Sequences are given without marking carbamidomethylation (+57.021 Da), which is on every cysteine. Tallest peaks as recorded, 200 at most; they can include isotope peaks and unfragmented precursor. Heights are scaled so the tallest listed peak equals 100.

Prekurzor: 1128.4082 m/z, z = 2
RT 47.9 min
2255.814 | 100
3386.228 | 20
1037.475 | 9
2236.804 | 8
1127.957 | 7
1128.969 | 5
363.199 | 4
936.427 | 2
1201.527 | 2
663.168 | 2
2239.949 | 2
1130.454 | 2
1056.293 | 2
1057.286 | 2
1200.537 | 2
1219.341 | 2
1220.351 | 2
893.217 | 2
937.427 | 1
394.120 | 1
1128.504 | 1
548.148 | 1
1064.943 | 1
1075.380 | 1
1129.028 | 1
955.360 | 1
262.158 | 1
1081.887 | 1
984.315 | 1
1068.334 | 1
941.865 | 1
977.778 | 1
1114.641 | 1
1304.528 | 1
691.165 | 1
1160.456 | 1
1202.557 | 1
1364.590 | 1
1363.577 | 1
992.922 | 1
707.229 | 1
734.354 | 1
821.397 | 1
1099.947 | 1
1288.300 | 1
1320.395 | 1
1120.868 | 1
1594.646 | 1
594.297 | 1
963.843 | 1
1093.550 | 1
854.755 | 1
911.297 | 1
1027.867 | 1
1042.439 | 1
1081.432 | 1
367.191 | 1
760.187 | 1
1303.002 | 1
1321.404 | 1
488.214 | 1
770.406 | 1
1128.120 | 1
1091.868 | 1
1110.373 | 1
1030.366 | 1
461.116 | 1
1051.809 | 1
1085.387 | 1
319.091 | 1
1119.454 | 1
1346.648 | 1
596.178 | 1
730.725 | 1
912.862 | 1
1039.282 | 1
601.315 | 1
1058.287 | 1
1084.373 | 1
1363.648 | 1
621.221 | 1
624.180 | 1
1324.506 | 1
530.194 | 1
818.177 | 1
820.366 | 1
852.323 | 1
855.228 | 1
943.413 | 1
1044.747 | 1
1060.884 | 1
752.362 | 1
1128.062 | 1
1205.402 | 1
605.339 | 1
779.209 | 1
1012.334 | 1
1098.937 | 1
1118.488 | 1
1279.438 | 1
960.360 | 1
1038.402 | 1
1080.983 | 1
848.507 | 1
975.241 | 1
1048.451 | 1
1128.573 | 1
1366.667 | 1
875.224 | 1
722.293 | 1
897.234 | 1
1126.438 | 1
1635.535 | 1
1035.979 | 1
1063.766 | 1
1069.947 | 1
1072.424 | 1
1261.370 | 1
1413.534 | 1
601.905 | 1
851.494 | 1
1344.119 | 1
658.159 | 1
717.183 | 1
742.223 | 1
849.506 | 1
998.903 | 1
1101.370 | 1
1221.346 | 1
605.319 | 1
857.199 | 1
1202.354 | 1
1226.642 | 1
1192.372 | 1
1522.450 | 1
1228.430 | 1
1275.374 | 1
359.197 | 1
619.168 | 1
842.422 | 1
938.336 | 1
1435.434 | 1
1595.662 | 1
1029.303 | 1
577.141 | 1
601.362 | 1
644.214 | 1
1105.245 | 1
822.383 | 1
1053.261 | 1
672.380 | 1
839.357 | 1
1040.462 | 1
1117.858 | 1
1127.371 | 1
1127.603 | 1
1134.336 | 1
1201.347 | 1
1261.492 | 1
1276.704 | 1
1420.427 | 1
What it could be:
#1 SDDDDDDDYYTDSEEITSR | 0.90
Matched intensity: 52%
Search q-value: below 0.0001
Protein match: Complement C3-H2 (Q9YIA8)
Residues: 738-756
Measured neutral mass: 2254.802 Da
Residues whose order the peaks leave open: S1-D5, D7-Y9, E15-I16, T17-R19
Fragment ions:
363.199,y3+
605.319,y5+
821.397,y7+
936.427,y8+
1037.475,y9+
1200.537,y10+
548.148,b5+
663.168,b6+
1056.293,b9+
1320.395,b11+
1435.434,b12+
1522.450,b13+
760.187,b7-H2O+
875.224,b8-H2O+
1201.347,b10-H2O+
2255.814,precursor+
937.427,y8+ isotope
1321.404,b11+ isotope

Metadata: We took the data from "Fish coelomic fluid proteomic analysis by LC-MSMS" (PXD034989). Proteins were subjected to digestion with trypsin. MS/MS acquired on timsTOF Pro.